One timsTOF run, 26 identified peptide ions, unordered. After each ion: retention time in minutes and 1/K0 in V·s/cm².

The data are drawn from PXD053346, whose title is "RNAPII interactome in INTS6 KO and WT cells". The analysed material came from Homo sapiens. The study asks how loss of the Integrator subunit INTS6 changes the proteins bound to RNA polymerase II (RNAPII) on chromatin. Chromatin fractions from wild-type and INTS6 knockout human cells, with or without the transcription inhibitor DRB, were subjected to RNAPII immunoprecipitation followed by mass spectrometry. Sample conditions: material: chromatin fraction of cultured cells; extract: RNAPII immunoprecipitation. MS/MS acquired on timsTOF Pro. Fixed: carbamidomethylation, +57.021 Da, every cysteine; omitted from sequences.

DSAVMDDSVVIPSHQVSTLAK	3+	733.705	26.3	0.880
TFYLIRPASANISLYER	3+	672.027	31.4	0.861
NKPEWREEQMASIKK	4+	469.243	12.4	0.721
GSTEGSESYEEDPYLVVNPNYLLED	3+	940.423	42.5	1.070
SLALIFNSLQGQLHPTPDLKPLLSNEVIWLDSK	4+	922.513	42.7	1.079
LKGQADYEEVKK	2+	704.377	7.9	0.965
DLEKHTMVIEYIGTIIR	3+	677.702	36.4	0.861
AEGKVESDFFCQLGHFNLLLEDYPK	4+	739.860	42.3	0.932
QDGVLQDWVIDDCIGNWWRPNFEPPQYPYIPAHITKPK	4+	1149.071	42.4	1.025
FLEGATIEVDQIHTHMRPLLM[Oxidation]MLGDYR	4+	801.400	41.9	0.968
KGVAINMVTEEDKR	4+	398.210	14.4	0.738
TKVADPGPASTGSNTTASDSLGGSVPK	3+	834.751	15.7	0.957
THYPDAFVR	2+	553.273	18.6	0.898
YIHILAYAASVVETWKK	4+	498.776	41.2	0.823
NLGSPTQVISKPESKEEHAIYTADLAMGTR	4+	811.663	24.4	1.021
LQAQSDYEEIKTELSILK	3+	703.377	33.8	0.941
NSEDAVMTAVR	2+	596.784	17.2	0.856
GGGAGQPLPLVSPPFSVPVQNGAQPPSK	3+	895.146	36.3	0.971
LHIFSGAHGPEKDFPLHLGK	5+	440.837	24.1	0.787
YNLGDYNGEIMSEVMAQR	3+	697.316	35.3	0.933
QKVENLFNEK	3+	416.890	16.0	0.728
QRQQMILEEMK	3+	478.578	18.7	0.787
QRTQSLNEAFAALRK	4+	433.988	21.2	0.752
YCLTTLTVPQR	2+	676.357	26.0	0.948
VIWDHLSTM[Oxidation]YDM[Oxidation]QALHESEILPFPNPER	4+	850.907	35.7	1.020
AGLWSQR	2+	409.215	16.7	0.739